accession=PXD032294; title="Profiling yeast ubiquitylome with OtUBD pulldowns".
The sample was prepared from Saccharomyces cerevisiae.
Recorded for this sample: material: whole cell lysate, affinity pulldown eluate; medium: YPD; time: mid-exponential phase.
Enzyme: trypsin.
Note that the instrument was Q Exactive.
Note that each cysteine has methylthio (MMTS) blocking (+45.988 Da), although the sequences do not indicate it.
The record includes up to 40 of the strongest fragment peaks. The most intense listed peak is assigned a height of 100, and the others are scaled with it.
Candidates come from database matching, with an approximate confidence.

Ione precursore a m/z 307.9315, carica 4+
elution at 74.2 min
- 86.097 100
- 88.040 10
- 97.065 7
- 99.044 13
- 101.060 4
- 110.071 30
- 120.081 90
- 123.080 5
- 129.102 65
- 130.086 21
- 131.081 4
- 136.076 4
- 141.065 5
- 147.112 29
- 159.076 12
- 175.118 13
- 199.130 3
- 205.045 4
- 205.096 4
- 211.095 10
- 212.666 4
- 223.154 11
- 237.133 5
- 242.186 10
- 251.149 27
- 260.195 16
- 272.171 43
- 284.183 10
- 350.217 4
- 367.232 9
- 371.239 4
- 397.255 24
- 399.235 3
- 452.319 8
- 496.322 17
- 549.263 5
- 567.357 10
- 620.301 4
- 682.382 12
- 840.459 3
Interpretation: LKFGTDAVHLK
P(correct): 99%
Mods: none | Error: -0.5 ppm | From protein: Protein-lysine N-methyltransferase EFM1 (EFM1, P38732) | Precursor neutral mass: 1227.697 Da | Order not shown by the fragments: L1-K2, G4-T5
Fragment ions:
86.097	Imm-L/I
88.040	Imm-D
110.071	Imm-H
120.081	Imm-F
129.102	y1-H2O
130.086	y1-NH3
131.081	internal-GT-CO
141.065	internal-GT-H2O
147.112	y1
159.076	internal-GT
199.130	y3++
205.096	internal-FG
223.154	internal-HL-CO
237.133	internal-VH
242.186	b2
251.149	internal-HL
260.195	y2
284.183	y5++
350.217	internal-VHL
371.239	b3-H2O
397.255	y3
496.322	y4
567.357	y5
682.382	y6
840.459	y8